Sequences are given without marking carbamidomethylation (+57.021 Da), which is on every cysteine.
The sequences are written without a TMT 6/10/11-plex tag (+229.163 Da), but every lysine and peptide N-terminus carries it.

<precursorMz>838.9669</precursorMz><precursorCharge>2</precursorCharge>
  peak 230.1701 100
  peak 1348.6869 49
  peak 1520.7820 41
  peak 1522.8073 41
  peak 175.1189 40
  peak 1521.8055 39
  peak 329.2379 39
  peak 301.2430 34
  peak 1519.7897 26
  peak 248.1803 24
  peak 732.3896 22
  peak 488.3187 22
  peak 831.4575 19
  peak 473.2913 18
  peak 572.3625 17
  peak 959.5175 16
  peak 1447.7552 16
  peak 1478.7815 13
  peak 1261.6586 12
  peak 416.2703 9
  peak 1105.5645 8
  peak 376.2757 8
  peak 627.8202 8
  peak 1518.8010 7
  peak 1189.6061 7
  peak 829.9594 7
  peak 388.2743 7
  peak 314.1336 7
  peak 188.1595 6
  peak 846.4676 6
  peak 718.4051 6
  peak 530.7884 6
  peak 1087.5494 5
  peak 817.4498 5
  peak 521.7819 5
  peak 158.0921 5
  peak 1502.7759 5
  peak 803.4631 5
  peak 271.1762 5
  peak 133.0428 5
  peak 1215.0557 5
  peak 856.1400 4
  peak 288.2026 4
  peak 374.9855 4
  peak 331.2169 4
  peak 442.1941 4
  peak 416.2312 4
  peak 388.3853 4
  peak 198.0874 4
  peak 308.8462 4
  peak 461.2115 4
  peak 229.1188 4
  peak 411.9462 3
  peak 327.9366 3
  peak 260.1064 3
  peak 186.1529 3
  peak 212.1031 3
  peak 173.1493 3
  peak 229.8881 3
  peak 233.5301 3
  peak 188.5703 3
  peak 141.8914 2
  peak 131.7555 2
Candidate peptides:
* VSGVCVQTETVLR | 0.99
Monoisotopic mass: 1675.9130 Da
From protein: Elongation factor 2 (EEF2, P13639)
Precursor neutral mass: 1675.919 Da
Order taken from the database: T8-E9, T10-V11
Assigned peaks: 133.0428 imm(C(cam)), 158.0921 y1-NH3, 175.1189 y1, 230.1701 whole tag, 260.1064 internal-VC, 271.1762 y2-NH3, 288.2026 y2, 301.2430 a1, 329.2379 b1, 388.2743 a2, 416.2703 b2, 473.2913 b3, 488.3187 y4, 572.3625 b4, 718.4051 y6, 732.3896 b5, 803.4631 a6, 829.9594 precursor-H2O 2+, 831.4575 b6, 846.4676 y7, 959.5175 b7, 1087.5494 y9-H2O, 1105.5645 y9, 1189.6061 b9, 1261.6586 y11, 1348.6869 y12

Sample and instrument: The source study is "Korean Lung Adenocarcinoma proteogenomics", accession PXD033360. Biological source: Homo sapiens. The proteins underwent trypsin digestion. The instrument in this experiment was Q Exactive; ions were fragmented by HCD.